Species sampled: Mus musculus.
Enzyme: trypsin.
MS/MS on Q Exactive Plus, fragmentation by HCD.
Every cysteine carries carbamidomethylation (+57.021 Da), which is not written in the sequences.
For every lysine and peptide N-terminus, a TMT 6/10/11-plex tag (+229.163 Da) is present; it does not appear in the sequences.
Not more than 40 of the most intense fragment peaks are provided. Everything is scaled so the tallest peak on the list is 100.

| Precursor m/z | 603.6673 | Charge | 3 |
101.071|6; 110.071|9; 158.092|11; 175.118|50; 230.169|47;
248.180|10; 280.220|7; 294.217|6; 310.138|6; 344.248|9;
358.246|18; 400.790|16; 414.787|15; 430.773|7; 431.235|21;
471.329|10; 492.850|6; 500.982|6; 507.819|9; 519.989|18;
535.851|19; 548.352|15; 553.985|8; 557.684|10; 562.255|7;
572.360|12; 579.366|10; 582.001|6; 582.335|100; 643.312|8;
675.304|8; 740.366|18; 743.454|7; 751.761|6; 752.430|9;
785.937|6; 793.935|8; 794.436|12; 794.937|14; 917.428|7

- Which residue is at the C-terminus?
  Arginine, written R.

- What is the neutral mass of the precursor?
  The value is 1807.980 Da, the product of (m/z − 1.00728) and 3.

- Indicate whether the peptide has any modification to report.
  Yes, this peptide carries oxidation on M7.

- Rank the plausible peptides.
  KQILESM[+15.9949]QSDR, 0.99

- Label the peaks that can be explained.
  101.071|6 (Imm-Q); 110.071|9 (unassigned); 158.092|11 (y1-NH3); 175.118|50 (y1); 230.169|47 (cleaved tag);
248.180|10 (unassigned); 280.220|7 (unassigned); 294.217|6 (b1(2+)); 310.138|6 (unassigned); 344.248|9 (unassigned);
358.246|18 (b2(2+)); 400.790|16 (unassigned); 414.787|15 (b3(2+)); 430.773|7 (unassigned); 431.235|21 (unassigned);
471.329|10 (b4(2+)); 492.850|6 (unassigned); 500.982|6 (unassigned); 507.819|9 (unassigned); 519.989|18 (unassigned);
535.851|19 (b5(2+)); 548.352|15 (unassigned); 553.985|8 (unassigned); 557.684|10 (unassigned); 562.255|7 (unassigned);
572.360|12 (unassigned); 579.366|10 (b6(2+)); 582.001|6 (unassigned); 582.335|100 (precursor-CH4SO(3+)); 643.312|8 (unassigned);
675.304|8 (y6-CH4SO); 740.366|18 (unassigned); 743.454|7 (unassigned); 751.761|6 (unassigned); 752.430|9 (unassigned);
785.937|6 (unassigned); 793.935|8 (unassigned); 794.436|12 (unassigned); 794.937|14 (unassigned); 917.428|7 (y8-CH4SO)

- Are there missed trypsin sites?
  1, namely after K1.